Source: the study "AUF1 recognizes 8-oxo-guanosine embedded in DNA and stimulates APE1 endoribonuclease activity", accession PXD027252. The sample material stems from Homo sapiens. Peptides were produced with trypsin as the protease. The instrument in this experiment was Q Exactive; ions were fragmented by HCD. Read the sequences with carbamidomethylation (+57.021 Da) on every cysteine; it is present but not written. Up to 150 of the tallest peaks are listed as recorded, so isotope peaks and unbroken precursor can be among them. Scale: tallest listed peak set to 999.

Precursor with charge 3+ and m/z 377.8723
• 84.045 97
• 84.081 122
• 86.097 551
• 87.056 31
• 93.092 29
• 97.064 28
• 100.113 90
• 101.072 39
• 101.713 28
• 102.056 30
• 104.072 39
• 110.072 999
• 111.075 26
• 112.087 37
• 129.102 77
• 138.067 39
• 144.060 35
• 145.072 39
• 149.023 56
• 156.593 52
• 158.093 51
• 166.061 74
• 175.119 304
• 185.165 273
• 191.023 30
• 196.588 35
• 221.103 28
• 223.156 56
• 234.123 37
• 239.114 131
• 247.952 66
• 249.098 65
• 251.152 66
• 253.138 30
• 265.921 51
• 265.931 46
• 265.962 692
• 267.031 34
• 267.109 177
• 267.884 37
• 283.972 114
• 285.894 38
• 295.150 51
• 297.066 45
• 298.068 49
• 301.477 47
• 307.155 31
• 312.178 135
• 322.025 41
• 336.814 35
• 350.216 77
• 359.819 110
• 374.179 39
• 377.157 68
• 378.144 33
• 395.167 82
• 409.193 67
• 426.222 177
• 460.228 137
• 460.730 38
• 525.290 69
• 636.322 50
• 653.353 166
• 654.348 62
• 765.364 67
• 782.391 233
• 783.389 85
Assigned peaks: Imm-E-H2O (84.045), Imm-L/I (86.097), Imm-N (87.056), Imm-Q (101.072), Imm-E (102.056), Imm-H (110.072), Imm-H 13C (111.075), Imm-R-NH3 (112.087), y2²⁺ (156.593), y1-NH3 (158.093), y1 (175.119), a2 (185.165), internal IH-CO (223.156), internal HE-CO (239.114), internal HE-H2O (249.098), internal IH (251.152), internal HE (267.109), y2-NH3 (295.150), y7³⁺ (307.155), y2 (312.178), b3 (350.216), internal HEQ-H2O (377.157), internal HEQ (395.167), y3-NH3 (409.193), y3 (426.222), y7²⁺ (460.228), y7²⁺ 13C (460.730), y4 (525.290), y5-NH3 (636.322), y5 (653.353), y6-NH3 (765.364), y6 (782.391), y6 13C (783.389)
Best hit: VIHEQVNHR
Chance of being right: 90%
Next best: none
Precursor mass error: +0.5 ppm
Backbone bonds with an ion: 7 of 8
Neutral mass: 1130.595 Da
Stretches of unproven order: V1-I2